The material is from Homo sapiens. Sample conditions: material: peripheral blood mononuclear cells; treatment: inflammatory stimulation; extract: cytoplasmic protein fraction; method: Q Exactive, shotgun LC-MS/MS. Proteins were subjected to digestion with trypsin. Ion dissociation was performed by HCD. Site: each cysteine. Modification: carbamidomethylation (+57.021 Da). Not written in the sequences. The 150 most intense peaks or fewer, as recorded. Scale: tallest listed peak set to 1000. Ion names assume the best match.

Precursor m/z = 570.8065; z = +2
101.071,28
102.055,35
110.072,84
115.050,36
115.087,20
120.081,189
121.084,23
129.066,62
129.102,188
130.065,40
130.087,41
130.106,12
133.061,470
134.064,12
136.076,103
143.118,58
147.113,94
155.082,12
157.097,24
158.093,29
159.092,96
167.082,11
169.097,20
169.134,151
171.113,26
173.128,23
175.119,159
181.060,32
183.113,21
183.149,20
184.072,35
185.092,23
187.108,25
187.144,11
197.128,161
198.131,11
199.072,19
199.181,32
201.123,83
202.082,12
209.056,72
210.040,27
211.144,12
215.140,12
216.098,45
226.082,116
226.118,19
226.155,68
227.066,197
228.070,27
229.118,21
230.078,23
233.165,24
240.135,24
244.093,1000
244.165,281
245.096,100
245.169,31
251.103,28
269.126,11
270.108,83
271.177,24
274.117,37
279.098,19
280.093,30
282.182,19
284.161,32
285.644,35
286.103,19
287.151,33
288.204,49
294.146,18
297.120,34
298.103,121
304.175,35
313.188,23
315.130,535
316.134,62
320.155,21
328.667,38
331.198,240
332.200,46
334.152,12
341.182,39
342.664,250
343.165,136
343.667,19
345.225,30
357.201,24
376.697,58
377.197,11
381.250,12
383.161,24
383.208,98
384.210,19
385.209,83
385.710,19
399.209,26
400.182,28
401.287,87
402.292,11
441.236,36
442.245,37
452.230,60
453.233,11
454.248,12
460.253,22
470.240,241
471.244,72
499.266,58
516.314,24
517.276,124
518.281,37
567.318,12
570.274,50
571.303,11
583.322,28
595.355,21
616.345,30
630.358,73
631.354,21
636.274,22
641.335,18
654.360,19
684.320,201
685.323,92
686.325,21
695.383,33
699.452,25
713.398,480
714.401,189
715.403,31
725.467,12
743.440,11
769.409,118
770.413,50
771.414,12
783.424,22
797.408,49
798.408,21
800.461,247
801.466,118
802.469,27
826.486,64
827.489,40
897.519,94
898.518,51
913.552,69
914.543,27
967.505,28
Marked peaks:
147.11: y1
244.17: y2
331.20: y3
517.28: y4
616.35: y5
713.40: y6
357.20: y6^2
826.49: y7
897.52: y8
244.09: b2
315.13: b3
129.10: y1-18
130.09: y1-17
226.16: y2-18
313.19: y3-18
499.27: y4-18
695.38: y6-18
226.08: b2-18
227.07: b2-17
297.12: b3-18
298.10: b3-17
216.10: a2
157.10: int(SP-28)
167.08: int(SP-18)
169.13: int(PV-28)
183.15: int(LP-28)
185.09: int(SP)
197.13: int(PV)
211.14: int(LP)
274.12: int(WS)
282.18: int(ALP)
381.25: int(ALPV)
383.21: int(PVW)
470.24: int(PVWS)
101.07: imm(Q)
159.09: imm(W)
130.11: y1-18 iso1
198.13: int(PV) iso1
228.07: b2-17 iso1
245.10: b2 iso1
245.17: y2 iso1
316.13: b3 iso1
332.20: y3 iso1
384.21: int(PVW) iso1
471.24: int(PVWS) iso1
518.28: y4 iso1
714.40: y6 iso1
715.40: y6 iso2
827.49: y7 iso1
898.52: y8 iso1
Peptide call: DQALPVWSPK
Match confidence: 0.99
Lower-ranked matches: n/a
Backbone bonds with an ion: 8 of 9
Taxon: Homo sapiens
Neutral mass: 1139.598 Da
Stretches of unproven order: D1-Q2